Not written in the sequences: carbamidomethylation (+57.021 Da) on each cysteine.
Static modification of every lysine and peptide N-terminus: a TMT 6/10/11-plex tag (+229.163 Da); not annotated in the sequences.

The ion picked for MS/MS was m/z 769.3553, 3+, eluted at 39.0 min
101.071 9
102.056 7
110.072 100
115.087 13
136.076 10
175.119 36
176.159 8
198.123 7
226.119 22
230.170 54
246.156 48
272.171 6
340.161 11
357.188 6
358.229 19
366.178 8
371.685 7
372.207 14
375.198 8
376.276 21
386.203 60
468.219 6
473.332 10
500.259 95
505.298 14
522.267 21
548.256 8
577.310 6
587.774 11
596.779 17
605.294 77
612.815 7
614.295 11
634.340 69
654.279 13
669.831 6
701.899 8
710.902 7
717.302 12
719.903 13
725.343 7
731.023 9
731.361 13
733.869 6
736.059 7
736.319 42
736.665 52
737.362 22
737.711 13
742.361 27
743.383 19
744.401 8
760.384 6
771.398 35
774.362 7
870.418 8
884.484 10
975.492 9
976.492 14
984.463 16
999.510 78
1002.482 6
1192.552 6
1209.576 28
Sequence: QFEHLDPQNQHT[+79.9663]FEAR, probability 0.99
Mods: phosphorylation on T12; Chemical formula: C95[13C]4H146N28[15N]O33P; Calculated mass: 2305.0480 Da; Protein: Nucleobindin-1 (Nucb1, Q02819); Position in protein: 136-151; Protein's organism: Mus musculus; Measured neutral mass: 2305.044 Da; Order not shown by the fragments: P7-Q8, H11-T12
What each peak is: [(110.07, "imm(H)"), (500.26, "b6++"), (999.51, "b6"), (634.34, "b3"), (386.20, "b4++"), (230.17, "cleaved tag"), (246.16, "y2"), (175.12, "y1"), (771.40, "b4"), (1209.58, "y10-H3PO4"), (742.36, "y6-H3PO4"), (226.12, "internal PQ"), (522.27, "y4"), (358.23, "b1"), (984.46, "y8-H3PO4"), (505.30, "b2"), (654.28, "y10++"), (340.16, "internal PQN"), (884.48, "b5"), (101.07, "imm(Q)"), (366.18, "internal HLD"), (375.20, "y3"), (870.42, "y7-H3PO4"), (102.06, "imm(E)"), (371.69, "y6-H3PO4++"), (198.12, "internal PQ-CO"), (612.82, "b8++"), (669.83, "b9++"), (468.22, "internal PQNQ"), (357.19, "y3-H2O"), (733.87, "b10++")]

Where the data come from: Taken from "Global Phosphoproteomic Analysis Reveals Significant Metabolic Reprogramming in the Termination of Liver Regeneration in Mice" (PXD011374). Organism of origin: Mus musculus. The study maps protein phosphorylation in mouse liver at day 5 after partial hepatectomy, the termination phase of liver regeneration. It compares this with control liver. Samples were TMT-labelled and pooled, fractionated by high-pH reverse-phase chromatography, and phosphopeptides were enriched before LC-MS/MS. Liver lysed in 8 M urea, reduced, alkylated and trypsin-digested. Peptides TMT-labelled and pooled, fractionated by high-pH reverse-phase HPLC into 12 fractions, IMAC phosphopeptide enrichment, then LC-MS/MS on a Q Exactive Plus. The sample: material: liver; extract: phosphopeptides (IMAC enrichment). The protein sample was treated with trypsin for digestion. Data were collected with HCD fragmentation on Q Exactive Plus.